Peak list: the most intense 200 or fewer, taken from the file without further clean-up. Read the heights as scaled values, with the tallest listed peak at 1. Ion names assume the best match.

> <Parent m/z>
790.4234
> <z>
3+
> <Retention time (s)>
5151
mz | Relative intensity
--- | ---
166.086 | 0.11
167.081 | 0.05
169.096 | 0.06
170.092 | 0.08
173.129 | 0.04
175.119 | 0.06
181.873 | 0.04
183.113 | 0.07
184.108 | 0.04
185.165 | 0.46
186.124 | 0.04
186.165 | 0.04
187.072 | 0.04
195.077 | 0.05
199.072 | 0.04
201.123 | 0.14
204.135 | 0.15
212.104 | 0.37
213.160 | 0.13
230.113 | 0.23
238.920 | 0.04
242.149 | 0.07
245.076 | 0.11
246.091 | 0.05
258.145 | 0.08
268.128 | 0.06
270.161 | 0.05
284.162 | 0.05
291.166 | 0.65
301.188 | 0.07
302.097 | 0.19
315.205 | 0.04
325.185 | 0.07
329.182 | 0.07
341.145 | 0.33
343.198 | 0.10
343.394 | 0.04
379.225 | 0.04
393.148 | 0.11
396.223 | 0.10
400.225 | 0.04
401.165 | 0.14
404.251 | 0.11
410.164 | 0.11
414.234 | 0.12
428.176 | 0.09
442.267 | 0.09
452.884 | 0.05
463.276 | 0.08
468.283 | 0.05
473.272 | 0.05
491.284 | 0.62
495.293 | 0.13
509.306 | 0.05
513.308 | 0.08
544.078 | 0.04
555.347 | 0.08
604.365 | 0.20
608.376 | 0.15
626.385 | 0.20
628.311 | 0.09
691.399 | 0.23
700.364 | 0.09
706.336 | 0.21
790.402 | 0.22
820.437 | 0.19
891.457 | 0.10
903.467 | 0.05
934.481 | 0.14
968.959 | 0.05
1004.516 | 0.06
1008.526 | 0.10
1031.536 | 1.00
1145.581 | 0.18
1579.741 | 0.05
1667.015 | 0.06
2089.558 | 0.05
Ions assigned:
* 204.135 = y2+ +GK
* 291.166 = y3+ +S
* 404.251 = y4+ +I
* 491.284 = y5+ +S
* 604.365 = y6+ +I
* 691.399 = y7+ +S
* 820.437 = y8+ +E
* 934.481 = y9+ +N
* 1031.536 = y10+ +P
* 1145.581 = y11+ +N
* 213.160 = b2+ +LV
* 442.267 = b5+ +TGA
* 555.347 = b6+ +L
* 626.385 = b7+ +A
* 186.124 = y2-H2O+
* 473.272 = y5-H2O+
* 608.376 = b7-H2O+
* 1008.526 = b11-H2O+
* 185.165 = a2+
* 173.129 = internal-VT-CO
* 183.113 = internal-VT-H2O
* 184.108 = internal-NP-CO
* 187.072 = internal-EG
* 201.123 = internal-VT
* 212.104 = internal-NP
* 230.113 = internal-TGA
* 242.149 = internal-GAL
* 245.076 = internal-DE
* 258.145 = internal-VTG
* 302.097 = internal-DEG
* 329.182 = internal-VTGA
* 341.145 = internal-PNE
* 343.198 = internal-TGAL
* 401.165 = internal-VDEG
* 428.176 = internal-PNES
Peptide call: LVTGALAVDEGVVNPNESISISGK, almost certain
Mods: none
Chemical formula: C102H173N27O37
Monoisotopic mass: 2368.2486 Da
Share of listed intensity explained: 70%
Organism: Priestia megaterium

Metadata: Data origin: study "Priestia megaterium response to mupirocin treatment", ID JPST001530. Taxon: Priestia megaterium NBRC 15308 = ATCC 14581. Recorded for this sample: strain: NBRC 15308 (ATCC 14581). Proteins were proteolysed with trypsin. Instrument: Q Exactive.